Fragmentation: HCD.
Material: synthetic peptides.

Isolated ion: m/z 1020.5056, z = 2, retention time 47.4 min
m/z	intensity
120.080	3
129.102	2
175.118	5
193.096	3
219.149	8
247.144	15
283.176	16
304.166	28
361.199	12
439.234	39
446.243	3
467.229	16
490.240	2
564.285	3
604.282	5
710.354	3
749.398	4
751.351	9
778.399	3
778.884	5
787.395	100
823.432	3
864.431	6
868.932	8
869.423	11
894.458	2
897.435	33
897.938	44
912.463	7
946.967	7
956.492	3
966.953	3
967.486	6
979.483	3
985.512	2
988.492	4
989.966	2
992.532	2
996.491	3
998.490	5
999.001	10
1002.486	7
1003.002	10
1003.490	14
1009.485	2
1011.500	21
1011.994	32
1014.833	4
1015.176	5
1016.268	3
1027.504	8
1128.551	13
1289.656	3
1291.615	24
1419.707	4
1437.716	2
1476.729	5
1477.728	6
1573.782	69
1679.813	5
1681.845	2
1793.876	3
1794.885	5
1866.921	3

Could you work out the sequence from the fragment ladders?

Taking the precursor at m/z 1020.5056 with its charge of 2+, we get a neutral mass of 2038.997 Da.

Here is the y series, read from the C-terminus and starting from water plus a proton (19.018):
y1 175.118: +156.100 = R
y2 361.199: +186.081 = W
y3 490.240: +129.041 = E
y4 604.282: +114.042 = N
y5 751.351: +147.069 = F
y6 864.431: +113.080 = L/I
y7 1027.504: +163.073 = Y
y8 1128.551: +101.047 = T
y9 1291.615: +163.064 = Y
y10 1419.707: +128.092 = K
y11 1476.729: +57.022 = G
y12 1573.782: +97.053 = P
y14 1793.876: +220.094 = perhaps G + Y (order unknown)
Last y ion to MH+: 246.13 = perhaps F + V (order unknown)

b ions in order from the N-terminus, measured from a proton (1.007):
b2 247.144: +246.137 = perhaps F + V (order unknown)
b3 304.166: +57.022 = G
b4 467.229: +163.063 = Y
b5 564.285: +97.056 = P
b7 749.398: +185.113 = perhaps G + K (order unknown)
b8 912.463: +163.065 = Y
b 1289.656: +377.193 = residues left unassigned
b 1679.813: +390.157 = residues left unassigned
From the last b ion to the whole peptide (MH+ - H2O): 342.18 = perhaps R + W (order unknown)

Together the steps give (246.137 Da)GYPGKYTYLFNEWR, with each open stretch written as its mass. L is written for L/I.

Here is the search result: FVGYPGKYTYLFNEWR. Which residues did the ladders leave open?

246.137: FV, 246.137 by calculation
The whole peptide comes to 2038.994 Da, against 2038.997 measured.

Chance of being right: 99%
Assigned peaks: 120.080 = immonium F, 175.118 = y1, 219.149 = a2, 247.144 = b2, 283.176 = internal PGK, 304.166 = b3, 361.199 = y2, 439.234 = a4, 446.243 = internal YPGK, 467.229 = b4, 490.240 = y3, 564.285 = b5, 604.282 = y4, 710.354 = y10++, 749.398 = b7, 751.351 = y5, 778.399 = y12-H2O++, 778.884 = y12-NH3++, 787.395 = y12++, 864.431 = y6, 868.932 = y13++, 894.458 = b8-H2O, 897.435 = y14++, 897.938 = y14++ 13C, 912.463 = b8, 946.967 = y15++, 996.491 = b9-NH3, 1009.485 = y7-H2O, 1011.500 = precursor-H2O++, 1011.994 = precursor-NH3++, 1027.504 = y7, 1128.551 = y8, 1289.656 = b11, 1291.615 = y9, 1419.707 = y10, 1476.729 = y11, 1477.728 = y11 13C, 1573.782 = y12, 1679.813 = b14, 1793.876 = y14, 1794.885 = y14 13C